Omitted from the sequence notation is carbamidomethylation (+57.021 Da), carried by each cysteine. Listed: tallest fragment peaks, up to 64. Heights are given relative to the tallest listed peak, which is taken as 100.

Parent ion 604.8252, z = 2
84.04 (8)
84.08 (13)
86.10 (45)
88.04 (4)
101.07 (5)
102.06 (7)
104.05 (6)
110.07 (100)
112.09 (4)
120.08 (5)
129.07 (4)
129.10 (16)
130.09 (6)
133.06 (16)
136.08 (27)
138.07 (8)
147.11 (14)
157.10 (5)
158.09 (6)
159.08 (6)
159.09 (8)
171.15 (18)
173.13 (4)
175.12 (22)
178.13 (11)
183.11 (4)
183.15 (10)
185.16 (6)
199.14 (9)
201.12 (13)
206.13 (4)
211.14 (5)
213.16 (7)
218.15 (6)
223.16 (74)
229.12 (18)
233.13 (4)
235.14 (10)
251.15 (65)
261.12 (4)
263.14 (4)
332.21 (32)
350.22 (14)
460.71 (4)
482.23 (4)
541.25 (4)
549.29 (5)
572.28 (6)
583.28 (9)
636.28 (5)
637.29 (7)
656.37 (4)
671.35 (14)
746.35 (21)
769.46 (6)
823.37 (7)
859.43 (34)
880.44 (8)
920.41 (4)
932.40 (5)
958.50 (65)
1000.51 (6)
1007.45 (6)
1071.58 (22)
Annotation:
y1	175.12
y4	482.23
y5	583.28
y6	746.35
y7	859.43
y8	958.50
y9	1071.58
b2	251.15
b3	350.22
y1-NH3	158.09
b3-H2O	332.21
a2	223.16
internal-LV-CO	185.16
internal-LV	213.16
immonium L/I	86.10
immonium H	110.07
immonium R-NH3	112.09
immonium Y	136.08
ID: HLVIYTSYGR
Confidence in the match: 0.99
Next best: nothing close
Mods: none
Chemical formula: C56H85N15O15
Mass error: +0.7 ppm
Bond coverage: 7 of 9
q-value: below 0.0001
Order taken from the database: S7-G9

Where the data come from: Material from Ovis aries was analysed. Recorded for this sample: strain: hair sheep. Peptides were generated by digestion with trypsin. Spectra were acquired on Q Exactive Plus.